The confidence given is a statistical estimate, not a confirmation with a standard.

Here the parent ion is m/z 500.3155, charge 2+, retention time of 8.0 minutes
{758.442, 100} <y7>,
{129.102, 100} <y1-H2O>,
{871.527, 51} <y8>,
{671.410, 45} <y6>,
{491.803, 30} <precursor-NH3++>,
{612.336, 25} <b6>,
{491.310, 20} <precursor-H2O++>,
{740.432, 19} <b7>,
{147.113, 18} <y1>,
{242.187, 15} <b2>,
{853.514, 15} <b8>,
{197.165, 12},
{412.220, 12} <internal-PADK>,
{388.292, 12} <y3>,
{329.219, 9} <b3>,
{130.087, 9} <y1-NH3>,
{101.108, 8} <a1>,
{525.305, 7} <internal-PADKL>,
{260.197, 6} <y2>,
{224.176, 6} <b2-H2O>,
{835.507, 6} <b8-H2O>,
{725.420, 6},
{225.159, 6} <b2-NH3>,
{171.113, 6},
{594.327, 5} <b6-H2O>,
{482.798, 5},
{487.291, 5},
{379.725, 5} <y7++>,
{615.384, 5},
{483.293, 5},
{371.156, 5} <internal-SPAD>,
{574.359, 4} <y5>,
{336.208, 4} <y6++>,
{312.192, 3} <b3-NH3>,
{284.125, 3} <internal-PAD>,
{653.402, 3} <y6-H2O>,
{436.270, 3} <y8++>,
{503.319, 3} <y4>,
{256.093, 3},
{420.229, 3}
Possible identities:
  KLSPADKLK, probability 99%
Modified residues: none | Elemental formula: C45H82N12O13 | Calculated mass: 998.6124 Da | Error: +4.0 ppm | Matched intensity: 92% | Cleavages seen: 8 of 8 | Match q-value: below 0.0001 | Protein match: UPF0147 protein MMP1188 (MMP1188, Q6LY05) | Order not fixed by the main ion series: none

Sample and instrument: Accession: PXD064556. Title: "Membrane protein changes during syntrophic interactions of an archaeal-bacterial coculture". Organisms in this study: Nitratidesulfovibrio vulgaris str. Hildenborough and Methanococcus maripaludis S2. Conditions of this sample: treatment: monoculture; material: whole cells; medium: CCMA medium, anaerobic, 37 °C; time: stationary phase. Digestion was done with trypsin. Fragmentation was carried out by HCD, with Orbitrap Exploris 480 as the instrument.